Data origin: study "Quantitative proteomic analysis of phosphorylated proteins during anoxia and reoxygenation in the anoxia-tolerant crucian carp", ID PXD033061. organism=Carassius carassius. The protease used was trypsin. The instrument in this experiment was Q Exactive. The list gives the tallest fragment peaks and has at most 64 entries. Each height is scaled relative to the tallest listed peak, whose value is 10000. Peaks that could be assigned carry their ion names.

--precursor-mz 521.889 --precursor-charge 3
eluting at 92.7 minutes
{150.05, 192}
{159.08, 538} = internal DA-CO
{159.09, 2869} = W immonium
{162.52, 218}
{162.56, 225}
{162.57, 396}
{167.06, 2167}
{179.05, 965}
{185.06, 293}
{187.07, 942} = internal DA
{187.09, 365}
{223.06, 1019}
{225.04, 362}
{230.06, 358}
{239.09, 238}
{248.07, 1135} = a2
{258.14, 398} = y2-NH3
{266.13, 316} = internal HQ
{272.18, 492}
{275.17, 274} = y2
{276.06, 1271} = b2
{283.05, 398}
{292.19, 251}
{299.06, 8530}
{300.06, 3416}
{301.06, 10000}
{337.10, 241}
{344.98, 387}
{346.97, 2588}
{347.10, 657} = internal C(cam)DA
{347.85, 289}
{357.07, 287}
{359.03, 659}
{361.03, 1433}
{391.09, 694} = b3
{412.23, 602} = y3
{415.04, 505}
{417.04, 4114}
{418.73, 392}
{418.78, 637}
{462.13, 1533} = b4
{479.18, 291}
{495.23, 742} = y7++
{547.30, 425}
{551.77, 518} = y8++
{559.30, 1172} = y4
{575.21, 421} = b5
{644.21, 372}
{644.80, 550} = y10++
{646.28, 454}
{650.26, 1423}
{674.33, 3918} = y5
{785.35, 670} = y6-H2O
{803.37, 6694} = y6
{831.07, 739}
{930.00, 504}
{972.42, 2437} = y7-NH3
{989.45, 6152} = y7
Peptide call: N(deam)C(cam)DALWEDFHQK 99%
Molecular formula: C68H94N18O23S
Calculated mass: 1562.6460 Da
Intensity explained: 43%
Bond coverage: 9 of 11
Precursor neutral mass: 1562.645 Da